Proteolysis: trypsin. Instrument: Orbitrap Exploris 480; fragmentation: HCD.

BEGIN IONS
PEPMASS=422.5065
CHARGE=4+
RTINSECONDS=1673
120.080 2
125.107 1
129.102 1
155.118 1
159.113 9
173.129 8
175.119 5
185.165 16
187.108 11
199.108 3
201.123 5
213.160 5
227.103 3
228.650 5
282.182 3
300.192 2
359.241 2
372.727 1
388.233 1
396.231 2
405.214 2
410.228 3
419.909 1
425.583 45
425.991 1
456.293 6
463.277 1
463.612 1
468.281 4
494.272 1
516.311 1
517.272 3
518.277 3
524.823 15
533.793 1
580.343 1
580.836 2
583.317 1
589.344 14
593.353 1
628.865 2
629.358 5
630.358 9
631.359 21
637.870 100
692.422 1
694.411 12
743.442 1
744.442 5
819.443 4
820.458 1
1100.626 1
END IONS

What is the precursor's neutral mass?
Evaluating 4 × (m/z − 1.00728) gives 1685.997 Da.

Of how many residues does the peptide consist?
15 amino acid residues.

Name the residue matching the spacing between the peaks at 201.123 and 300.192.
The gap comes to 99.069. The residue that fits is valine (V), residue mass 99.068.

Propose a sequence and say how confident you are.
LSVIPEISRVHPALR, 99%

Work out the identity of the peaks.
y(11)++ 637.870
y(11)+++ 425.583
VI-CO internal 185.165
y(9)++ 524.823
y(10)++ 589.344
y(12)++ 694.411
SV internal 187.108
SV-CO internal 159.113
a(2)+ 173.129
y(4)+ 456.293
VI internal 213.160
y(11)-NH3++ 629.358
b(2)+ 201.123
y(1)+ 175.119
y(4)++ 228.650
y(8)++ 468.281
PE internal 227.103
b(3)-H2O+ 282.182
PE-CO internal 199.108
b(3)+ 300.192
y(10)-NH3++ 580.836
y(11)-H2O++ 628.865
y(3)+ 359.241
y(12)+++ M+1 463.612
y(12)+++ 463.277
y(9)-NH3++ 516.311
y(5)+ 593.353
PEISR internal 583.317
y(10)-H2O++ 580.343
y(6)+ 692.422

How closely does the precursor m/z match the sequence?
Against the calculated m/z of 422.5058, the error is +1.7 ppm.

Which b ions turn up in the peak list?
b2 and b3.